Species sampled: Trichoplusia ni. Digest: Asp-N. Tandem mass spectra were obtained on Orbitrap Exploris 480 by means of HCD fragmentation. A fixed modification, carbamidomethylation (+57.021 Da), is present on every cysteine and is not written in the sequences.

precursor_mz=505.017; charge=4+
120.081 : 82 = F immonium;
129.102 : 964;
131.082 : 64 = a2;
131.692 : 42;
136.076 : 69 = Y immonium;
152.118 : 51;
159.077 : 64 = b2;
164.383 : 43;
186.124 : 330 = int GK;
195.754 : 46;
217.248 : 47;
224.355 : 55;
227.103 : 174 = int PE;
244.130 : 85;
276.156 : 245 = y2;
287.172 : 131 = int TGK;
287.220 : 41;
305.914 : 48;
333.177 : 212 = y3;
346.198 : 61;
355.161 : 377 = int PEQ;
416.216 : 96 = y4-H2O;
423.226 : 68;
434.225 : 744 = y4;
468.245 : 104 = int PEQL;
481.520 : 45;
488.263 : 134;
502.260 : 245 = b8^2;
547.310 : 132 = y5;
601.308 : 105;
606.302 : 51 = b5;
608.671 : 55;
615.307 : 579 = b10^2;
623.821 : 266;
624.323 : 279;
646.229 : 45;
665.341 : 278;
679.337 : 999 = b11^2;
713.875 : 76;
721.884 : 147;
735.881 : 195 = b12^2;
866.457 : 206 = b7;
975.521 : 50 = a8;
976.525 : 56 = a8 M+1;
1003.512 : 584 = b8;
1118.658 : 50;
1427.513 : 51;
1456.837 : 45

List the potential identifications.
1. GTYRQLFHPEQLITGKE: probable
2. GTYRQIFHPEQLITGKE: outside chance

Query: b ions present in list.
b2, b5, b7, b8, b10, b11 and b12.